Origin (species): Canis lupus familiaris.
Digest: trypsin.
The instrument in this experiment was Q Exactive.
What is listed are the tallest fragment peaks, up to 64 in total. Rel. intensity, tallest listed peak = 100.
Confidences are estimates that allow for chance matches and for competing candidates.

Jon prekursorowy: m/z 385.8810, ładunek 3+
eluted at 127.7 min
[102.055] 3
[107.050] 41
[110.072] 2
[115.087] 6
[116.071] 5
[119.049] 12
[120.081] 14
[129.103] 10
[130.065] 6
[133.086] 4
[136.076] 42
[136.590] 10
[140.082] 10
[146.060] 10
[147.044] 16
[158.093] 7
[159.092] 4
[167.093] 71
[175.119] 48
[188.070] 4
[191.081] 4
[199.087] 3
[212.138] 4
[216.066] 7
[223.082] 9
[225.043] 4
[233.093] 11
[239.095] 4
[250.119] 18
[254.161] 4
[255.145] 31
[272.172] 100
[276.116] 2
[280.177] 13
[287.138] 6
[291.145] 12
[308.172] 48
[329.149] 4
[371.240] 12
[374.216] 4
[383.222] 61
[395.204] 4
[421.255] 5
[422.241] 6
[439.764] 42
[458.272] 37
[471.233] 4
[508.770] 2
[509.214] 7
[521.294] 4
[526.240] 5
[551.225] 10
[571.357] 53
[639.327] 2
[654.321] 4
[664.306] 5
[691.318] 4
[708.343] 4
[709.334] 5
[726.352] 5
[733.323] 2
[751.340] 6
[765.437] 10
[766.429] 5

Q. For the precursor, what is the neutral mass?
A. By the relation M = (m/z − 1.00728) × 3, M is 1154.621 Da.

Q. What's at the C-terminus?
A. Arginine, written R.

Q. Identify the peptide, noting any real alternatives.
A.
- NYLH[+57.0215]LSVPR (prob. 90%)

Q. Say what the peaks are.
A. {"110.072": "immonium H", "136.076": "immonium Y", "136.590": "y2++", "158.093": "y1-NH3", "175.119": "y1", "250.119": "a2", "254.161": "y2-H2O", "255.145": "y2-NH3", "272.172": "y2", "280.177": "LH[+57.0215]-CO internal", "308.172": "LH[+57.0215] internal", "371.240": "y3", "374.216": "y6-H2O++", "383.222": "y6++", "395.204": "H[+57.0215]LS internal", "421.255": "LH[+57.0215]L internal", "439.764": "y7++", "458.272": "y4", "471.233": "YLH[+57.0215] internal", "521.294": "y8++", "571.357": "y5", "765.437": "y6"}

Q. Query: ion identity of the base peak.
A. That's y2 at m/z 272.172, in other words the last 2 residues (PR), charge 1+.